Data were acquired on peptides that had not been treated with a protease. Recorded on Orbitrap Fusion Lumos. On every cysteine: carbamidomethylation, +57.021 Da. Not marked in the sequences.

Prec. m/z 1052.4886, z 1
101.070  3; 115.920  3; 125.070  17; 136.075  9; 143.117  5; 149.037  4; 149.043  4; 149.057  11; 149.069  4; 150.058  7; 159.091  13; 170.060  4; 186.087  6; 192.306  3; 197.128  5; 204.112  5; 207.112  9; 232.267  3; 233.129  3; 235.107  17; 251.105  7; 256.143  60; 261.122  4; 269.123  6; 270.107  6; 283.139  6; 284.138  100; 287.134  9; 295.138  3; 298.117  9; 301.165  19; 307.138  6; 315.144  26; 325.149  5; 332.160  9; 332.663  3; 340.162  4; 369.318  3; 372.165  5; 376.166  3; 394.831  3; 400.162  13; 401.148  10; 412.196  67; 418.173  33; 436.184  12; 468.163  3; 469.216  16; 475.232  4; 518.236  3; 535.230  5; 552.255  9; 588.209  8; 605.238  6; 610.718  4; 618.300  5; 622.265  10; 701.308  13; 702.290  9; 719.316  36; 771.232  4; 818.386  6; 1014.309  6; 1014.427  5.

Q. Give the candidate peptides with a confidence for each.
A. {"YAVPWQGTM": "secure"}

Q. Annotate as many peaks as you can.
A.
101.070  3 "imm. Q"; 115.920  3 "unknown"; 125.070  17 "unknown"; 136.075  9 "imm. Y"; 143.117  5 "unknown"; 149.037  4 "unknown"; 149.043  4 "unknown"; 149.057  11 "unknown"; 149.069  4 "unknown"; 150.058  7 "y(1)"; 159.091  13 "imm. W"; 170.060  4 "unknown"; 186.087  6 "unknown"; 192.306  3 "unknown"; 197.128  5 "unknown"; 204.112  5 "unknown"; 207.112  9 "a(2)"; 232.267  3 "unknown"; 233.129  3 "unknown"; 235.107  17 "b(2)"; 251.105  7 "y(2)"; 256.143  60 "unknown"; 261.122  4 "unknown"; 269.123  6 "QGT-H2O internal"; 270.107  6 "unknown"; 283.139  6 "unknown"; 284.138  100 "unknown"; 287.134  9 "QGT internal"; 295.138  3 "unknown"; 298.117  9 "unknown"; 301.165  19 "unknown"; 307.138  6 "unknown"; 315.144  26 "unknown"; 325.149  5 "unknown"; 332.160  9 "unknown"; 332.663  3 "unknown"; 340.162  4 "unknown"; 369.318  3 "unknown"; 372.165  5 "WQG internal"; 376.166  3 "unknown"; 394.831  3 "unknown"; 400.162  13 "unknown"; 401.148  10 "unknown"; 412.196  67 "PWQ internal"; 418.173  33 "y(4)-H2O"; 436.184  12 "y(4)"; 468.163  3 "unknown"; 469.216  16 "PWQG internal"; 475.232  4 "unknown"; 518.236  3 "unknown"; 535.230  5 "unknown"; 552.255  9 "unknown"; 588.209  8 "unknown"; 605.238  6 "y(5)-NH3"; 610.718  4 "unknown"; 618.300  5 "unknown"; 622.265  10 "y(5)"; 701.308  13 "y(6)-H2O"; 702.290  9 "y(6)-NH3"; 719.316  36 "y(6)"; 771.232  4 "unknown"; 818.386  6 "y(7)"; 1014.309  6 "unknown"; 1014.427  5 "unknown".

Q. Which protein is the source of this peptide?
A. Cystatin-C (CST3, P01034, Homo sapiens), residues 128 to 136.